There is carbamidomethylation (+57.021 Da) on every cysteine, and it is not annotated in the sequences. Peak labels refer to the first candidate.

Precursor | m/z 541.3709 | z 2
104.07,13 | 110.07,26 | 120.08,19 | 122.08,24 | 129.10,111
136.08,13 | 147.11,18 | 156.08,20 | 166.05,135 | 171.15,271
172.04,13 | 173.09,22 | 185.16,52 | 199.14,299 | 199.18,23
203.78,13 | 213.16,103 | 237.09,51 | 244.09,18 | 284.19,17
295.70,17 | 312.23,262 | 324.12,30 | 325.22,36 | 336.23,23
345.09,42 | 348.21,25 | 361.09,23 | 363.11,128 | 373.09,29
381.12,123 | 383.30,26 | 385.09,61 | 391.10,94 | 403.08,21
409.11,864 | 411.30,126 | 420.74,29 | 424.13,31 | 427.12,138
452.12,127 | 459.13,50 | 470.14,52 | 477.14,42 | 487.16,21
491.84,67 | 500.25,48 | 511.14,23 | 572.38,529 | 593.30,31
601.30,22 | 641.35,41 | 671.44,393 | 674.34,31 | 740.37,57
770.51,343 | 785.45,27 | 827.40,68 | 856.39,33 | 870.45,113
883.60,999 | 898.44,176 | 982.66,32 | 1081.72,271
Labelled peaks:
| m/z | ion |
|---|---|
| 129.10 | y1-H2O |
| 147.11 | y1 |
| 171.15 | a2 |
| 185.16 | int(VL-CO) |
| 199.14 | b2 |
| 213.16 | int(VL) |
| 312.23 | b3 |
| 325.22 | int(PVK) |
| 336.23 | y6^2 |
| 383.30 | a4 |
| 411.30 | b4 |
| 491.84 | y9^2 |
| 572.38 | y5 |
| 671.44 | y6 |
| 770.51 | y7 |
| 883.60 | y8 |
| 982.66 | y9 |
Putative IDs:
#1 VVLVVPVKTK, secure
Modifications: none
Chemical formula: C52H96N12O12
Monoisotopic mass: 1080.7271 Da
Precursor mass error: +0.2 ppm
Share of listed intensity explained: 53%
Bond coverage: 6 of 9
From protein: Xaa-Pro aminopeptidase 1 (XPNPEP1, Q9NQW7)
Protein positions: 539-548
Precursor neutral mass: 1080.727 Da
Residues whose order the peaks leave open: P6-T9

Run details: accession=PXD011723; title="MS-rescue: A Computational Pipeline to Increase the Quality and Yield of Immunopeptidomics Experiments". The sample analysed here came from Homo sapiens. Take into account that no protease digestion was applied to these peptides. The mass spectrometer was Orbitrap Fusion Lumos.